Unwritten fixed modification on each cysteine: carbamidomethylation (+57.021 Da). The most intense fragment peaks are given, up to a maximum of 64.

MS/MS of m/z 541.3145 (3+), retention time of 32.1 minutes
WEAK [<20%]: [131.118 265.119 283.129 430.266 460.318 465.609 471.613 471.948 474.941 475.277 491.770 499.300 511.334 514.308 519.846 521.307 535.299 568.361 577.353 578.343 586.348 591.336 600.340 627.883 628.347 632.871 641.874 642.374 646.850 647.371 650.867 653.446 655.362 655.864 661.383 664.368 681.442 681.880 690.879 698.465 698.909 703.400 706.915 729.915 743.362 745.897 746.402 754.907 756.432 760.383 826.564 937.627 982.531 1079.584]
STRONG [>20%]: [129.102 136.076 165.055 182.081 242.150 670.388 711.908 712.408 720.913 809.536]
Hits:
- TSKILPPEKEGGLPR	probable
Formula: C72H124N20O22 | Calculated mass: 1620.9199 Da | Precursor error: +1.1 ppm | Matched intensity: 8% | Bonds covered: 6 of 14 | Observed mass: 1620.922 Da | Cleavage: one end was not made by the enzyme | Residues whose order the peaks leave open: T1-I4, P7-E8, G11-R15
Marked peaks: 499.300 y(5) | 982.531 y(9) | 491.770 y(9)(2+) | 628.347 y(6) | 1079.584 y(10) | 756.432 y(7) | 430.266 b(4)

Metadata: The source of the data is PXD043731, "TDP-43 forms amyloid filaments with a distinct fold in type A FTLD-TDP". Species of origin: Homo sapiens. The digestion used chymotrypsin. Spectra were recorded on Orbitrap Eclipse using HCD fragmentation.